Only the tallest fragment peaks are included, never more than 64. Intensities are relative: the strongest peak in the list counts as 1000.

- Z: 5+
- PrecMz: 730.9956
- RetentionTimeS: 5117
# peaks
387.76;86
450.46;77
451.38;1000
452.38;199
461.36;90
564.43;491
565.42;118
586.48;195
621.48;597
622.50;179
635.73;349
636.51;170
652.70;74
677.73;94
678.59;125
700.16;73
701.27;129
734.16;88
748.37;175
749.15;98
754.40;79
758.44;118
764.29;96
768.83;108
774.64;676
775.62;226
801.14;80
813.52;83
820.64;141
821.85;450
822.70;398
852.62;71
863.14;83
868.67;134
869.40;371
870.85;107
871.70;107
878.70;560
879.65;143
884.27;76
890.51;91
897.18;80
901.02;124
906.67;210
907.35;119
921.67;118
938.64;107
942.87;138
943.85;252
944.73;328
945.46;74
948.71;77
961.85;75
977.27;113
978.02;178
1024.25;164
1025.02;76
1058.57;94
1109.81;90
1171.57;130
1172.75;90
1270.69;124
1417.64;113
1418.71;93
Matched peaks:
451.38 → y1 +K(itraq8)
564.43 → y2 +I
621.48 → y3 +G
884.27 → y13^2+
948.71 → y14^2+ +E
635.73 → b9^2+
821.85 → b12^2+ +PEF
878.70 → b13^2+ +I
1109.81 → b17^2+
748.37 → b11^2+ or b4
452.38 → y1 M+1
565.42 → y2 M+1
622.50 → y3 M+1
Proposed peptide: (itraq8)-QFAPIHAEAPEFIEM(ox)SVEQEILVTGIK(itraq8)
Estimated probability: 90%
Modifications: an iTRAQ 8-plex tag on the N-terminus, oxidation on M15 and an iTRAQ 8-plex tag on K27
Formula: C152[13C]14H264N38[15N]2O49S
Theoretical neutral mass: 3649.9527 Da
Backbone bonds with an ion: 8 of 26
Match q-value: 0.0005
Neutral mass: 3649.942 Da

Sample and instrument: Sample: Rattus rattus. Peptides were generated by digestion with trypsin. Mass spectrometer: LTQ Orbitrap Velos. Fragmentation method: CID. The fragment scans are low resolution (about ±0.5 m/z).